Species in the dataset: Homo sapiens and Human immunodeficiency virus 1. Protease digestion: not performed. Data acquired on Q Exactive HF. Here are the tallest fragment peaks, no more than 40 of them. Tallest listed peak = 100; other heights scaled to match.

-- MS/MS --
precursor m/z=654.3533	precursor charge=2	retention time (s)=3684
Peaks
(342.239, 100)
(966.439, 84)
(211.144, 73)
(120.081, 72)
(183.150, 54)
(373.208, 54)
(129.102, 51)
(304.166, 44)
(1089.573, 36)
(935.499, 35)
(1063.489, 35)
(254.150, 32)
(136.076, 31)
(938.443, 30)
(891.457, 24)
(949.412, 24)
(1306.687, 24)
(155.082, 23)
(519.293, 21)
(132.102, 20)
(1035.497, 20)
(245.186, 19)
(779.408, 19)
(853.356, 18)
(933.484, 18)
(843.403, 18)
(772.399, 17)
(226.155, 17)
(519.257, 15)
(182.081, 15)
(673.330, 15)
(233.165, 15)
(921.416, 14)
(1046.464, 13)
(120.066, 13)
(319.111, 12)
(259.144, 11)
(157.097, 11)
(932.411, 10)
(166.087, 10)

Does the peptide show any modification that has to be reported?
No, none to report.

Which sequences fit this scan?
GVFIGKGFEPGVT 0.99

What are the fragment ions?
120.081 imm(F), 373.208 y4, 129.102 a2, 304.166 b3, 1089.573 b11, 935.499 b9, 254.150 int(PGV), 891.457 y9, 120.066 y1, 157.097 b2

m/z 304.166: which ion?
It is b3 at m/z 304.166: the first 3 residues (GVF), charge 1+.

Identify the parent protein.
Periostin (POSTN, Q15063, Homo sapiens), residues 570 to 582.

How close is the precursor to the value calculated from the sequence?
Calc. m/z 654.3533, error -0.1 ppm.

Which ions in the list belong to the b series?
b2, b3, b9 and b11.